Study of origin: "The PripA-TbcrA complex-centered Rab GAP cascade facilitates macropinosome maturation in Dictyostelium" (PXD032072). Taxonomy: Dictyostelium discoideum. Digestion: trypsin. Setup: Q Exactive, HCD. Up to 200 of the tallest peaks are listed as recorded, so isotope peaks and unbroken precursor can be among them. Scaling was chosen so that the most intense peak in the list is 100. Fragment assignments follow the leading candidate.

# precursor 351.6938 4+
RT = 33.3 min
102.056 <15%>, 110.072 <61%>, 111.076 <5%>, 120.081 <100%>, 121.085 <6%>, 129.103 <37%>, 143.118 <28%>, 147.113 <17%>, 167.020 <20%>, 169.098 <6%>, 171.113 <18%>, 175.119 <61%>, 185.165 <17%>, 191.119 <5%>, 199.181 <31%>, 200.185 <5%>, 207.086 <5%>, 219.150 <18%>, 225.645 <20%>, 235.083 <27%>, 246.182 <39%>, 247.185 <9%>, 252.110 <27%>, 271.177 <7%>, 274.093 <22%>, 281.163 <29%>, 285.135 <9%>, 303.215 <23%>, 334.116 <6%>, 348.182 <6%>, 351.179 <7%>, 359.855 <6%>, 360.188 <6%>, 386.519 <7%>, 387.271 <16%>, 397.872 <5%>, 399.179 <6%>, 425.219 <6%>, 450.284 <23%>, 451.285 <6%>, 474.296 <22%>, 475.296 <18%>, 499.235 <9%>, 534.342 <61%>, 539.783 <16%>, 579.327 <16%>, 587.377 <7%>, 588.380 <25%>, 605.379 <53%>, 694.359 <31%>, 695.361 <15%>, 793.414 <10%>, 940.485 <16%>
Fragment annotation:
175.119	y1
303.215	y2
450.284	y3
225.645	y3²⁺
579.327	y4
694.359	y5
940.485	y7
359.855	y8³⁺
397.872	y9³⁺
281.163	y4-H2O²⁺
185.165	a2
252.110	internal NH
285.135	internal HF
351.179	internal VNH
399.179	internal NHF
499.235	internal HFVD
102.056	imm E
110.072	imm H
120.081	imm F
111.076	imm H 13C
121.085	imm F 13C
360.188	y8³⁺ 13C
451.285	y3 13C
695.361	y5 13C
Peptide call: LVNHFVDEFKR [99%]
Mods: none
Elemental formula: C65H98N18O17
Precursor mass error: +7.4 ppm
Explained intensity: 49%
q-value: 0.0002
Neutral mass: 1402.746 Da